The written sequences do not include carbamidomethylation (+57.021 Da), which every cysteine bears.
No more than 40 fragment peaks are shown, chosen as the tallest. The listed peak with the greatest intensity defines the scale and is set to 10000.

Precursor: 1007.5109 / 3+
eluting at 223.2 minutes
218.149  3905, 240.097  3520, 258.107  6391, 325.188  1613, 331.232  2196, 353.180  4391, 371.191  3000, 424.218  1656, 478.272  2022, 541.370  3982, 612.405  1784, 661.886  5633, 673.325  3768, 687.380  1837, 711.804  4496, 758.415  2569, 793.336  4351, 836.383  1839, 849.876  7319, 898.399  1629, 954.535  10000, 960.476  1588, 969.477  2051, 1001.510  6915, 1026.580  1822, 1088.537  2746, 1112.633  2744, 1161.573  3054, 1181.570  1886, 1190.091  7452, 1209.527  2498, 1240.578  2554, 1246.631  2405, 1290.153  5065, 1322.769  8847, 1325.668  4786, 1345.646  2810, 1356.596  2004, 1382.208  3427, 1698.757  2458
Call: EQLASLGGEVVGEDYLPLGNTEVAPIIAK plus a potassium ion in place of a proton (+37.956 Da), site not determined
Match confidence: about even, 40%
Could also be: other - about even, 60%
Neutral mass: 3019.511 Da
Interpreted peaks:
218.149,y2
240.097,b2-18
258.107,b2
331.232,y3
353.180,b3-18
371.191,b3
424.218,b4-18
541.370,y5
612.405,y6
661.886,y13(2+)
960.476,y18-18(2+)
969.477,y18(2+)
1001.510,p-18(3+)
1112.633,y11
1161.573,y22(2+)
1181.570,y23-17(2+)
1190.091,y23(2+)
1246.631,y24(2+)
1290.153,y25(2+)
1322.769,y13
1325.668,y26(2+)
1382.208,y27(2+)
1698.757,b16

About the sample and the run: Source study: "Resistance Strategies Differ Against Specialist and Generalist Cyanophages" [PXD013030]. Experimental condition: organism: Synechococcus; treatment: cyanophage infection. Enzyme: trypsin. The spectra come from Q Exactive, and fragmentation was by HCD.